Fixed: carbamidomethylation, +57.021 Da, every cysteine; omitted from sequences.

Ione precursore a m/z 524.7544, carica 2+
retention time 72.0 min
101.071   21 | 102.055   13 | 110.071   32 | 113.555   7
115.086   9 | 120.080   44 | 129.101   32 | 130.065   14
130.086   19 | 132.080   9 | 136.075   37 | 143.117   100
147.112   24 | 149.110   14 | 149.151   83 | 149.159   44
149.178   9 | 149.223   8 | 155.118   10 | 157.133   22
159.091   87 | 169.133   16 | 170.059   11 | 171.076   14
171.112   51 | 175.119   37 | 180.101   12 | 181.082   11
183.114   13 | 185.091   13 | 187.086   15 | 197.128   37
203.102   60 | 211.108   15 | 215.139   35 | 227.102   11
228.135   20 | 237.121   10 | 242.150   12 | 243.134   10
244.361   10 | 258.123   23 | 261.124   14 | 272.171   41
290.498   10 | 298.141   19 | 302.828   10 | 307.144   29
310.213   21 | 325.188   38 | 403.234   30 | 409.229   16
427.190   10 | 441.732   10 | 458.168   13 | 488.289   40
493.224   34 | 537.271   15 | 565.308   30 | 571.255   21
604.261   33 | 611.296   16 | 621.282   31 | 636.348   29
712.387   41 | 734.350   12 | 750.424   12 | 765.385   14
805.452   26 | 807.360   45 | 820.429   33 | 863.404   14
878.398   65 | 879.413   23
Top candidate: GLAWQWCK
Chance of being right: 99%
Elemental formula: C49H69N13O11S
Mass error: -1.7 ppm
Matched intensity: 31%
Backbone bonds with an ion: 6 of 7
Source protein: Sphingosine kinase 2 (SPHK2, Q9NRA0)
Residues: 194-201
Order not shown by the fragments: G1-L2
Ions assigned: Q immonium 101.071 | y1-18 129.101 | y1-17 130.086 | a2 143.117 | y1 147.112 | W immonium 159.091 | b2 171.112 | b3 242.150 | y2 307.144 | y3 493.224 | y4-17 604.261 | y4 621.282 | y5 807.360 | y6 878.398
Looks chimeric with: VPRPDALDNESWGFVHPR [z=4] - y1 175.119 | b2 197.128 | y2 272.171 | y3 409.229 | b5 565.308 | b6 636.348 | y6 712.387

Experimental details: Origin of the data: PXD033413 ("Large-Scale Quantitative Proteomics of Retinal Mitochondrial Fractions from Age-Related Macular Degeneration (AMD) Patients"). The sample is from Homo sapiens. Sample details: material: retinal pigment epithelium, organelle-enriched fraction; clinical group: early AMD (Minnesota Grading System stage 2). The proteins underwent trypsin digestion. The measurements were made on Orbitrap Fusion Lumos.